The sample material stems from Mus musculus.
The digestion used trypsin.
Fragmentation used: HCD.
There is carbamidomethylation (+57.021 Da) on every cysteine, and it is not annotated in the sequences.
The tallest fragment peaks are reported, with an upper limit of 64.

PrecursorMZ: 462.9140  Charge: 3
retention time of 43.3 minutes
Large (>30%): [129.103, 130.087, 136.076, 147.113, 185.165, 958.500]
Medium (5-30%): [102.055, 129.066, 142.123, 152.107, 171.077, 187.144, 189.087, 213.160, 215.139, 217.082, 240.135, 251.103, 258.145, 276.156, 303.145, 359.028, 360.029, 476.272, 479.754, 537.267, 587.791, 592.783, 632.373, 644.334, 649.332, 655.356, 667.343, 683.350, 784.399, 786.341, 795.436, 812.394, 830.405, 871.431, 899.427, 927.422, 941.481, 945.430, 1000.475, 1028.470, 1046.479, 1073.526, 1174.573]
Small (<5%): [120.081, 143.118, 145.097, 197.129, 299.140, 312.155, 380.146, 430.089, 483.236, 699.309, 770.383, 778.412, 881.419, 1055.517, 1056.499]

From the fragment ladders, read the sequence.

Taking the precursor at m/z 462.9140 with its charge of 3+, we get a neutral mass of 1385.720 Da.

y series (read from the C-terminus; start 19.018, water plus a proton):
y1 147.113: +128.095 = K
y2 276.156: +129.043 = E
y4 476.272: +200.116 = a mass that would fit L/I + S, or T + V
y5 632.373: +156.101 = R
y6 795.436: +163.063 = Y
y7 958.500: +163.064 = Y
y8 1073.526: +115.026 = D
y9 1174.573: +101.047 = T
MH+ exceeds the last y ion by 212.15, corresponding to a mass that would fit L/I + V

These steps get as far as [212.15]TDYYR[200.116]EK, leaving the gaps open.

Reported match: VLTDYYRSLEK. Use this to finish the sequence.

The gap of 212.15 is VL, calculated 212.152.
The gap of 200.116 is SL, calculated 200.116.
The peptide's calculated mass is 1385.719 Da.

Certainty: very strong
Marked peaks: [(102.055, "imm. E"), (129.103, "y1-H2O"), (130.087, "y1-NH3"), (136.076, "imm. Y"), (147.113, "y1"), (185.165, "a2"), (187.144, "int. LT-CO"), (189.087, "int. TD-CO"), (197.129, "int. LT-H2O"), (213.160, "b2"), (215.139, "int. LT"), (217.082, "int. TD"), (258.145, "y2-H2O"), (276.156, "y2"), (380.146, "int. TDY"), (476.272, "y4"), (479.754, "y7++"), (483.236, "int. YYR"), (537.267, "y8++"), (587.791, "y9++"), (632.373, "y5"), (644.334, "y10++"), (778.412, "y6-NH3"), (795.436, "y6"), (941.481, "y7-NH3"), (958.500, "y7"), (1055.517, "y8-H2O"), (1056.499, "y8-NH3"), (1073.526, "y8"), (1174.573, "y9")]